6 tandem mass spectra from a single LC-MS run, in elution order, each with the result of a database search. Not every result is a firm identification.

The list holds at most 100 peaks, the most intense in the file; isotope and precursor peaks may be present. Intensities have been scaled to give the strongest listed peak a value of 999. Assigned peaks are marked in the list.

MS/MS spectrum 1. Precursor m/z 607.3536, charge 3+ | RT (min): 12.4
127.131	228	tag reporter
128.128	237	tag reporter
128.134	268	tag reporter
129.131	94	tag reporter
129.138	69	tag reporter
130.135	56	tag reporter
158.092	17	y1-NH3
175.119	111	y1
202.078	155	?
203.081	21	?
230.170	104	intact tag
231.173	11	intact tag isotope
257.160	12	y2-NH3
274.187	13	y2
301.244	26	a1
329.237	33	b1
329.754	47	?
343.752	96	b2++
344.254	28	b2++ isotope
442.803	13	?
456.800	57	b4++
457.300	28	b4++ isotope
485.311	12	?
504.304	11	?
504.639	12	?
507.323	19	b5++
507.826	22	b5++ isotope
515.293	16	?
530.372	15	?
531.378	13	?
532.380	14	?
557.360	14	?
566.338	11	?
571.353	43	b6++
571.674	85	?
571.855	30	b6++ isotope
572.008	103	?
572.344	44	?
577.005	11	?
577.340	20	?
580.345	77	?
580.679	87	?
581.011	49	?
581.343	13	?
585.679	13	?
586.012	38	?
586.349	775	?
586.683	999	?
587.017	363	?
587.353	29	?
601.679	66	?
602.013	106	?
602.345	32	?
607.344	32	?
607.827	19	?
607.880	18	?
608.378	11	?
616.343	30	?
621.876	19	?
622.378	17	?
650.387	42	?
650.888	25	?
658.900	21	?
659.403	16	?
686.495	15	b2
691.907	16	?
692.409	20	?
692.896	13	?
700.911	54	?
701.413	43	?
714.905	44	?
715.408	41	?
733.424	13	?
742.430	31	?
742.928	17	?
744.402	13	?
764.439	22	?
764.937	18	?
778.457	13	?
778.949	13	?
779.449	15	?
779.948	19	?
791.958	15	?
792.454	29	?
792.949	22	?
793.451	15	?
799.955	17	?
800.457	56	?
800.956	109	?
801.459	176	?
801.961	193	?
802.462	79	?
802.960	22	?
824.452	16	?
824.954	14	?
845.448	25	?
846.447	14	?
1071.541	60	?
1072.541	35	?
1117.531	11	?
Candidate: [TMT6plex]-VK[TMT6plex]PETQNGMTVR picked at isotope +2
Assignment confidence: 70%

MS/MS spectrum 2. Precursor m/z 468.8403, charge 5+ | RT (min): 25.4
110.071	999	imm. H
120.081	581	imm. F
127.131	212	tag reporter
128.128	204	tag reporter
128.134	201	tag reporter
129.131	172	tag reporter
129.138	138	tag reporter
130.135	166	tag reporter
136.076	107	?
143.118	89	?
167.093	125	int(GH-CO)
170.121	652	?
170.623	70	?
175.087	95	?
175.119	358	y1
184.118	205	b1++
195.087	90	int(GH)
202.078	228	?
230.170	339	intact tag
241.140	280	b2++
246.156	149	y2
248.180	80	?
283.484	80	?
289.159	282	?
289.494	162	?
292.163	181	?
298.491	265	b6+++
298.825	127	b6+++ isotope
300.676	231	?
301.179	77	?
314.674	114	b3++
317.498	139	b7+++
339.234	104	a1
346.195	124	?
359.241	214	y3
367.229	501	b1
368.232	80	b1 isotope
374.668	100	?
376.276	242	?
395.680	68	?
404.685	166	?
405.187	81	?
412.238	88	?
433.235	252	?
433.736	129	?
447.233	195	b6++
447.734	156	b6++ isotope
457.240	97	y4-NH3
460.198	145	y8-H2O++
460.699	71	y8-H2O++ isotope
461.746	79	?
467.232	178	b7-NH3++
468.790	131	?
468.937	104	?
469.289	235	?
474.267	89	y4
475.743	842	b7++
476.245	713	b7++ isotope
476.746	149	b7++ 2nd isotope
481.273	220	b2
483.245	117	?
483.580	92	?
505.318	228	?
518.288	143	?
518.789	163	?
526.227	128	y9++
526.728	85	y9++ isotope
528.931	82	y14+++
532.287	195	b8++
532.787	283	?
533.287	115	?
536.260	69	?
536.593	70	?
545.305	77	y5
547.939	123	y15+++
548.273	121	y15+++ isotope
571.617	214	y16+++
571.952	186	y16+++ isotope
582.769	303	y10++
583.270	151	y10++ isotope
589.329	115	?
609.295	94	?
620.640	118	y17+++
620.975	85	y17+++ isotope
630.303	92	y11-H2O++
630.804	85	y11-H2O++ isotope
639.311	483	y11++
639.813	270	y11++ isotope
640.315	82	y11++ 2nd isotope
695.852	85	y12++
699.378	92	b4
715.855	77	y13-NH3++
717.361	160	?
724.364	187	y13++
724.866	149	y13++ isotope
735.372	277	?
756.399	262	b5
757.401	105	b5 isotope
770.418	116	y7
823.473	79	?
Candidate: [TMT6plex]-HNFAGHGIIINEPQADIAR with a calcium ion in place of two protons (+37.947 Da) (unlocalised)
Assignment confidence: 90%

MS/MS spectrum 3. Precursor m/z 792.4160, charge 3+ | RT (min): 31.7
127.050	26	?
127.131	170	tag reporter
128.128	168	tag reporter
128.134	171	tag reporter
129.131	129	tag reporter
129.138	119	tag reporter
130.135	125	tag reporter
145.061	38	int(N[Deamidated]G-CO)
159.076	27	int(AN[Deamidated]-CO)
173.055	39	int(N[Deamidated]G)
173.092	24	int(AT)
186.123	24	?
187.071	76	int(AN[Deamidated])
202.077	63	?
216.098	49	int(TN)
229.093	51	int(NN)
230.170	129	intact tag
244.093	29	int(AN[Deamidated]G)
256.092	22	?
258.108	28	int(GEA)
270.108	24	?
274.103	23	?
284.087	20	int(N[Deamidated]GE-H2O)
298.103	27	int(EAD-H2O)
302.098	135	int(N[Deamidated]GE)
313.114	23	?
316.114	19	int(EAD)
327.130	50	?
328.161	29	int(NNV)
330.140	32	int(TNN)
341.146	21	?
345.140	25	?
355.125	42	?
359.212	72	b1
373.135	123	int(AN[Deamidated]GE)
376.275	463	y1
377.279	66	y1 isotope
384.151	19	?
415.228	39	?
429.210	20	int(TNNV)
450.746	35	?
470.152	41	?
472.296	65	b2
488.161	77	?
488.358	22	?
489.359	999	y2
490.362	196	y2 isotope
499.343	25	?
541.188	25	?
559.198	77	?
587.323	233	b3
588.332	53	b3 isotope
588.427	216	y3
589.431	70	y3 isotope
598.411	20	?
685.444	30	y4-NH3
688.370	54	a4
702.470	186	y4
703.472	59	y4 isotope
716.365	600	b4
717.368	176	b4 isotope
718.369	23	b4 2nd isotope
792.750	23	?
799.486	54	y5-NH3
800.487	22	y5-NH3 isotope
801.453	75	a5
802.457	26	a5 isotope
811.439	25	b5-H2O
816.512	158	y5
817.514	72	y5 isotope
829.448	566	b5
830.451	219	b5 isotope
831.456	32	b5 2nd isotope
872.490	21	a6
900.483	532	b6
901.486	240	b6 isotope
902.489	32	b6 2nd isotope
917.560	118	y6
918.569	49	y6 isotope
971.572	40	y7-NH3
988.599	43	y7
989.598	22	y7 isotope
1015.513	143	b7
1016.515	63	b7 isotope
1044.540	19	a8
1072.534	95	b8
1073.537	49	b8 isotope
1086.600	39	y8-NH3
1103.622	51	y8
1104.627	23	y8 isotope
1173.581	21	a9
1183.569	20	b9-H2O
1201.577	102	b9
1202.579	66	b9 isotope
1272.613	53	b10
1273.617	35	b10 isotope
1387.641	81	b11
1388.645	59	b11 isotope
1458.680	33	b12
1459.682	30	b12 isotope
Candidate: [TMT6plex]-EIDEIAN[Deamidated]GEADATNNVLK[TMT6plex]
Assignment confidence: 99%
Modified residues: a TMT 6/10/11-plex tag on the N-terminus, deamidation on N7 and a TMT 6/10/11-plex tag on K18
Monoisotopic mass: 2374.2269 Da
Share of listed intensity explained: 92%
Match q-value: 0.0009

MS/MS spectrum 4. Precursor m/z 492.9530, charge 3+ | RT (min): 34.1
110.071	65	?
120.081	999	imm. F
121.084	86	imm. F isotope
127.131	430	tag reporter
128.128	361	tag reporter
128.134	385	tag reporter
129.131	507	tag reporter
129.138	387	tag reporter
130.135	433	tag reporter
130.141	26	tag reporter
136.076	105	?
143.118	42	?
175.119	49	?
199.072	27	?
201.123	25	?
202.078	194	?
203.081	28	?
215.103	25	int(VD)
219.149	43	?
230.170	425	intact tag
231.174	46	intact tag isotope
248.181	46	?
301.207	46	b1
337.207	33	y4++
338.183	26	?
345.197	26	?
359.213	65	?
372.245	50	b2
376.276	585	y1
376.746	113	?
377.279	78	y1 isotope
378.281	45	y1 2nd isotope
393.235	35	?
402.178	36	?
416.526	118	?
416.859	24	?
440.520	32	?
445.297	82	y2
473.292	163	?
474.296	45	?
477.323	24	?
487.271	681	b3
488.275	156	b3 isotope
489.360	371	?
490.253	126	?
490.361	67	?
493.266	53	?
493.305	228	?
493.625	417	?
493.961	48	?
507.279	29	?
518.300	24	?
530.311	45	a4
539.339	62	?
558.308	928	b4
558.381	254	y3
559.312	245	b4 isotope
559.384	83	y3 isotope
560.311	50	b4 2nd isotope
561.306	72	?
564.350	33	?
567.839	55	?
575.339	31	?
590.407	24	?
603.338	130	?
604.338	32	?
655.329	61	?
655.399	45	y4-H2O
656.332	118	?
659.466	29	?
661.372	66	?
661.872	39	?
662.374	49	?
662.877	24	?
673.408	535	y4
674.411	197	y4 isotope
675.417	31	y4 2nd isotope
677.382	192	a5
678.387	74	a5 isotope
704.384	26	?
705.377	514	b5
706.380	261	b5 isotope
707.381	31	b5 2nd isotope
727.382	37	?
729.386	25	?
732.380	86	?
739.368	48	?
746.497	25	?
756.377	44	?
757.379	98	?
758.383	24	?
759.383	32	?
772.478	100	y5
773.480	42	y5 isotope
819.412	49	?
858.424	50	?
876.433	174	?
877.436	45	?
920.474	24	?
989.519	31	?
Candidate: [TMT6plex]-AADAFVDLS[Dehydrated]K[TMT6plex]
Assignment confidence: 90%
Modified residues: a TMT 6/10/11-plex tag on the N-terminus, dehydration on S9 and a TMT 6/10/11-plex tag on K10
Monoisotopic mass: 1475.8390 Da
Share of listed intensity explained: 69%
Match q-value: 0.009

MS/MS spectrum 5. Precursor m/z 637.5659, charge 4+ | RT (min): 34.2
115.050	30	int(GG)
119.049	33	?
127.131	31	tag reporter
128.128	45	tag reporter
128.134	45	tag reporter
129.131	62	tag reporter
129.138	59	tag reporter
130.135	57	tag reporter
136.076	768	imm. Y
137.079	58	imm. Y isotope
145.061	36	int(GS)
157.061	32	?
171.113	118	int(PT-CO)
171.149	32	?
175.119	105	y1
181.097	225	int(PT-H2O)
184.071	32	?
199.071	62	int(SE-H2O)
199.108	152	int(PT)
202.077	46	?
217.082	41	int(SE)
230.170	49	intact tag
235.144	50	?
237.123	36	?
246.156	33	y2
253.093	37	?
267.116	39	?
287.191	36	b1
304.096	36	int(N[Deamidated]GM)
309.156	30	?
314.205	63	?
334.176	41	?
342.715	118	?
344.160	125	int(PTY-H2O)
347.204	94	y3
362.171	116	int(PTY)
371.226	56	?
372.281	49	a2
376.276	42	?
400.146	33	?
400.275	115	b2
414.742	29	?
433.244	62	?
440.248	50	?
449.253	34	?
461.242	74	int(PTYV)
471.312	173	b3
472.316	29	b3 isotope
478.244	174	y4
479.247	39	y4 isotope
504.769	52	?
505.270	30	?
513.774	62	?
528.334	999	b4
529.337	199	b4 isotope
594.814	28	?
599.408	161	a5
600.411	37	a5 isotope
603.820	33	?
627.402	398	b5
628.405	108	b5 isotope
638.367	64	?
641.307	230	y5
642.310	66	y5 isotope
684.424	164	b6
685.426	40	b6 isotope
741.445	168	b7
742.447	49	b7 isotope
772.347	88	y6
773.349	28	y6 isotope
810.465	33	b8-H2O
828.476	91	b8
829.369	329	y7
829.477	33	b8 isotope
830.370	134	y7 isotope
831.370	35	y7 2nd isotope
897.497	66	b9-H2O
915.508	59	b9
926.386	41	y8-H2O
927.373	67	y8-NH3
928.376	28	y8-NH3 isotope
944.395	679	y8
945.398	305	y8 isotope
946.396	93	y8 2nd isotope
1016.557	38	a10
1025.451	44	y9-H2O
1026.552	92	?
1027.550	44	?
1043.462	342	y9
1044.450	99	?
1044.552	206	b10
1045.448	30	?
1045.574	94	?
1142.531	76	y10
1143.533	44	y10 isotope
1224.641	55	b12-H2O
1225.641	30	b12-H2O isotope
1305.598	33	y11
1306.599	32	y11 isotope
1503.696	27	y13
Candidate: [TMT6plex]-GIAGVGGSSEPTYVVN[Deamidated]GMYMTAR
Assignment confidence: 99%
Modified residues: a TMT 6/10/11-plex tag on the N-terminus and deamidation on N16
Monoisotopic mass: 2546.2348 Da
Share of listed intensity explained: 85%
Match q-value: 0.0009

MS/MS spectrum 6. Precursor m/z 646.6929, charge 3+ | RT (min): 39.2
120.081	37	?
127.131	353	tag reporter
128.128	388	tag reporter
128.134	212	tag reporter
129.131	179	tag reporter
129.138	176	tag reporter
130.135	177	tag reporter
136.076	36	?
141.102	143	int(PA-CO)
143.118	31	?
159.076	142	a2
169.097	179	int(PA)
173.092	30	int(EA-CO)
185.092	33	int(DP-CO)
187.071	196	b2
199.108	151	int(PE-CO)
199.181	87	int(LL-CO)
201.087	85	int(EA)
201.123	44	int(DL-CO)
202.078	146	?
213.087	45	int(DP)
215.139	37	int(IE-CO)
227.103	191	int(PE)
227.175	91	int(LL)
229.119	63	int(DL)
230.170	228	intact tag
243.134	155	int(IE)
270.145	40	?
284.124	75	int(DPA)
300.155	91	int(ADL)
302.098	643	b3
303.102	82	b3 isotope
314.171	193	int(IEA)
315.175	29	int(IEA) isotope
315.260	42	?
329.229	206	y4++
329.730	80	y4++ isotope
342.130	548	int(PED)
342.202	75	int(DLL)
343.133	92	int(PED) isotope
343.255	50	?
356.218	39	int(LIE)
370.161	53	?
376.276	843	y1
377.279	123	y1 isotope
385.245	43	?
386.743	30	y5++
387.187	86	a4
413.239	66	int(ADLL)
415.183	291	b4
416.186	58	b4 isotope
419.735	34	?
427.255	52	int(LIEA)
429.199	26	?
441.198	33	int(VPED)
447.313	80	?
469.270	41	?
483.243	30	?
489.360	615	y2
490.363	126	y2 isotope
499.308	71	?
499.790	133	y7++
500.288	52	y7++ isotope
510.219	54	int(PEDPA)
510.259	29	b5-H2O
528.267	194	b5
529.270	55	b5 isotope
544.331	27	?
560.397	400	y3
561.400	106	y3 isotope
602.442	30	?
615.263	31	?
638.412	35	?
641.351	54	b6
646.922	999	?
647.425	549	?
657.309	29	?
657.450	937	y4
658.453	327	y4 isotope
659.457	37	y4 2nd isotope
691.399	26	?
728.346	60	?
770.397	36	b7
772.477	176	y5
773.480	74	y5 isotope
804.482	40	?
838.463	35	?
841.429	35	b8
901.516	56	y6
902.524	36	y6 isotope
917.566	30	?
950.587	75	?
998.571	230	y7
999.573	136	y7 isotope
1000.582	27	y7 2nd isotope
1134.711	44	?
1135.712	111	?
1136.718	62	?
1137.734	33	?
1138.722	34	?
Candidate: DADLLIEAVPEDPAIK[TMT6plex]
Assignment confidence: 99%
Modified residues: a TMT 6/10/11-plex tag on K16
Monoisotopic mass: 1937.0560 Da
Share of listed intensity explained: 79%
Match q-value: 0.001

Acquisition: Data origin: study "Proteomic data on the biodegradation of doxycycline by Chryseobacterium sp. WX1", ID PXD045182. Sample organism: Chryseobacterium sp. P567. Cells lysed in 8 M urea/1% SDS with sonication, BCA quantified, reduced, alkylated, digested; peptides TMT-labelled, pooled, fractionated by high-pH C18 UPLC; fractions analysed on Orbitrap Exploris 480. Sample details: strain: WX1; material: cells; time: 24 h; medium: doxycycline degradation medium. Digested with trypsin. Peptides were fragmented with HCD and the spectra were recorded on Orbitrap Exploris 480.